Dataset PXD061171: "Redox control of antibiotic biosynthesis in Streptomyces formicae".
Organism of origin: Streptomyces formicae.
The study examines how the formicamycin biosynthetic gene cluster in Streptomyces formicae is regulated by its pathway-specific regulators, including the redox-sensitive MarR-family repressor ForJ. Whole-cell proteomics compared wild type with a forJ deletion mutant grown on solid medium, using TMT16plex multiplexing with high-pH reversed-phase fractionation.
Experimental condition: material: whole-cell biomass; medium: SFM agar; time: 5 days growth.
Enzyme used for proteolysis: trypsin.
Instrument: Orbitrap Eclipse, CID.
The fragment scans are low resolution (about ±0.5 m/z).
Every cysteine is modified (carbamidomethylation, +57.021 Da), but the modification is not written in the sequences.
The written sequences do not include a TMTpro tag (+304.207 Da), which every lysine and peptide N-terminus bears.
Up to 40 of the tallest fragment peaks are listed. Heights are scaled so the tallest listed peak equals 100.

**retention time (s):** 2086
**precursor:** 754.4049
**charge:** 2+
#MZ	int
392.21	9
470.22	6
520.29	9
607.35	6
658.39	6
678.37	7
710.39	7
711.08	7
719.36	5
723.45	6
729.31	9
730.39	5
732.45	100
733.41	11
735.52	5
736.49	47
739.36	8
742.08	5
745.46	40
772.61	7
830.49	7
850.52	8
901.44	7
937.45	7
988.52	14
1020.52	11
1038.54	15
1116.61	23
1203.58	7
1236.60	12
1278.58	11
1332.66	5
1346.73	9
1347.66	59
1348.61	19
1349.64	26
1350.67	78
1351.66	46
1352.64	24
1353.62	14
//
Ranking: {"SGASATASTPTPR": 0.99}
Modifications: only the fixed ones
Molecular formula: C56[13C]7H107N17[15N]2O23
Monoisotopic mass: 1506.7963 Da
Intensity explained: 29%
Cleavages seen: 9 of 12
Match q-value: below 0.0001
Source protein: Putative RNA polymerase sigma factor (KY5_4536c, A0A291QDJ5)
Position in protein: 72-84
Protein's organism: Streptomyces formicae
Peak labels: {"p-H2O 2+": 745.46, "y12": 1116.61, "b9": 1038.54, "y10": 988.52, "b11": 1236.60, "b9-H2O": 1020.52, "b3": 520.29, "y7": 729.31, "b1": 392.21, "b7": 850.52, "y8": 830.49, "b5": 678.37, "y9": 901.44, "b8": 937.45, "b4": 607.35, "y4": 470.22, "y6": 658.39, "y7 iso1": 730.39}